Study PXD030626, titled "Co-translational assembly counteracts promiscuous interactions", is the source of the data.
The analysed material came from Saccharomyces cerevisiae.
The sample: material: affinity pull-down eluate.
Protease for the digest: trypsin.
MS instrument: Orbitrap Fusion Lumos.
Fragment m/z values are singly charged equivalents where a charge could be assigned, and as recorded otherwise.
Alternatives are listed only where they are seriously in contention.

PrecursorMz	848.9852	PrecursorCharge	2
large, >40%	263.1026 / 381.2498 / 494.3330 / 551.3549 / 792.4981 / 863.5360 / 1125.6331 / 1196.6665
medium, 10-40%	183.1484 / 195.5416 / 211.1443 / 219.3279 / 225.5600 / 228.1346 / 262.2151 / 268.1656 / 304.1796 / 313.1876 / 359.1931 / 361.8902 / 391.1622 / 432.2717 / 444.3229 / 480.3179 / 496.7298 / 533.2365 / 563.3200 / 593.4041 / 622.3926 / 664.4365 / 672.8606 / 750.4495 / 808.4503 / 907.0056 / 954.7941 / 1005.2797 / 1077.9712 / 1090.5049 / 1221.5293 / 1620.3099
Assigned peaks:
m/z 183.15: a2
m/z 211.14: b2
m/z 228.13: int VQ
m/z 263.10: int FD
m/z 268.17: int PAV
m/z 313.19: y3-18
m/z 381.25: b4
m/z 391.16: int GAFD
m/z 480.32: int PAVLV
m/z 494.33: b5
m/z 551.35: int PAVLVA
m/z 593.40: b6
m/z 664.44: b7
m/z 792.50: b9
m/z 863.54: b10
m/z 1125.63: b12
m/z 1196.67: b13
Leading candidate: LPAVLVAAGAFDAAVQAL
Probability correct: 99%
Other candidates: nothing close
Mods: none; Molecular formula: C79H129N19O22; Calculated monoisotopic mass: 1695.9560 Da; Mass error: -0.1 ppm; Intensity explained: 63%; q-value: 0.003; From protein: Coatomer subunit alpha (COP1, P53622); Location: 910-927; Protein's organism: Saccharomyces cerevisiae; Termini: one end was not made by the enzyme